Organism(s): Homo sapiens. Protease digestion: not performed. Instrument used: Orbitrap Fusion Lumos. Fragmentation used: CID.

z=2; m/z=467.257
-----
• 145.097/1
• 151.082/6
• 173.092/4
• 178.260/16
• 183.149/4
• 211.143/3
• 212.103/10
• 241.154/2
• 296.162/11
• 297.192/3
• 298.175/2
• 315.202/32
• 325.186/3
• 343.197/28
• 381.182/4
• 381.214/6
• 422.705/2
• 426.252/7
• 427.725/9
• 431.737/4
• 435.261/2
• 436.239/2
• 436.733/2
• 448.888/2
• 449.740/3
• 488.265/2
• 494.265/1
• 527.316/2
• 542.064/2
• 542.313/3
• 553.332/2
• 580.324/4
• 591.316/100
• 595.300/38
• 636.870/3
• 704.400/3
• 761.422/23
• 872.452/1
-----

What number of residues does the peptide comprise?
9 residues in total.

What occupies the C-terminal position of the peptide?
Lysine, written K.

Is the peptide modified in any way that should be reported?
Yes, the peptide bears oxidation on M8.

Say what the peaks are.
381.182 y3 +SM(+15.99)K
494.265 y4 +I
591.316 y5 +P
296.162 y5++
704.400 y6 +L
761.422 y7 +G
381.214 y7++
431.737 y8++ +T
173.092 b2 +AT
343.197 b4 +GL
553.332 b6 +PI
527.316 y5-CH4SO
212.103 b3-H2O
325.186 b4-H2O
145.097 a2
315.202 a4
183.149 LP-CO internal
211.143 LP internal
298.175 PIS internal

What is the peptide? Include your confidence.
ATGLPISM(+15.99)K
Posterior probability: 0.99

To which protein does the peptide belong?
CD40 ligand (CD40LG, P29965), residues 14 to 22.

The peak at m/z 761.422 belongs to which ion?
m/z: 761.422 | Ion: y7 | Description: the last 7 residues (GLPISMK), charge 1+

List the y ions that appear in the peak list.
y3, y4, y5, y6, y7 and y8.

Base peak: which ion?
The signal at m/z 591.316 is annotated y5: the last 5 residues (PISMK), charge 1+.